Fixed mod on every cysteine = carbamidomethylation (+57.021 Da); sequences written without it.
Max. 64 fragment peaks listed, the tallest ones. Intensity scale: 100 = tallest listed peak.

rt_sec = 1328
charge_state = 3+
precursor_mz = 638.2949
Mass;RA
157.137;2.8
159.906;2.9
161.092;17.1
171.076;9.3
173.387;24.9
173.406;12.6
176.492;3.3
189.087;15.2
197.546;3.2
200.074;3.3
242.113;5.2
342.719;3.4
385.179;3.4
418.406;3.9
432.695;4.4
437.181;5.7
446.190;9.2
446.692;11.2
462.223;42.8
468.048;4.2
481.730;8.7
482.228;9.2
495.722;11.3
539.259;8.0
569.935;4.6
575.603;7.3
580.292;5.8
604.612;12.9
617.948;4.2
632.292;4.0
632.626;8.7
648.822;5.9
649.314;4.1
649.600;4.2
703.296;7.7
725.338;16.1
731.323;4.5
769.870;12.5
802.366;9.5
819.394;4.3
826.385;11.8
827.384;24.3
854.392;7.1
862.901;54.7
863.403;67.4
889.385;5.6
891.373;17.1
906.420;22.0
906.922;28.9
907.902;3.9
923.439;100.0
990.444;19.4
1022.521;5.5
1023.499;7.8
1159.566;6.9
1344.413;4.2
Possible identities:
* TSADNQHHVPTWNYSR (0.99)
Molecular formula: C82H117N27O27
Mass error: +0.9 ppm
Intensity explained: 77%
Protein match: Protease synthase and sporulation protein PAI 2 (paiB, A0A0D8FRE6)
Location: 91-106
Species: Ferrimicrobium acidiphilum
Observed mass: 1911.863 Da
Residues the ladder does not order: N5-Q6, N13-R16
Fragment assignments:
923.439: y7
863.403: y14++ M+1
862.901: y14++
462.223: y7++
906.922: y15++ M+1
827.384: y13++
906.420: y15++
990.444: b9
891.373: b8
161.092: a2
725.338: y5
189.087: b2
604.612: y15+++
769.870: y12++
826.385: y6
495.722: b9++
171.076: b2-H2O
446.190: b8++
632.626: p-NH3+++
539.259: y4
575.603: y14+++
854.392: y14-NH3++
1159.566: y9
648.822: y10++
580.292: y9++
437.181: b8-H2O++
1022.521: y8
242.113: b3-H2O
632.292: p-H2O+++

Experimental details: Species sampled: Ferrimicrobium acidiphilum DSM 19497. The digesting enzyme was trypsin. Acquisition details: instrument Orbitrap Fusion, fragmentation HCD.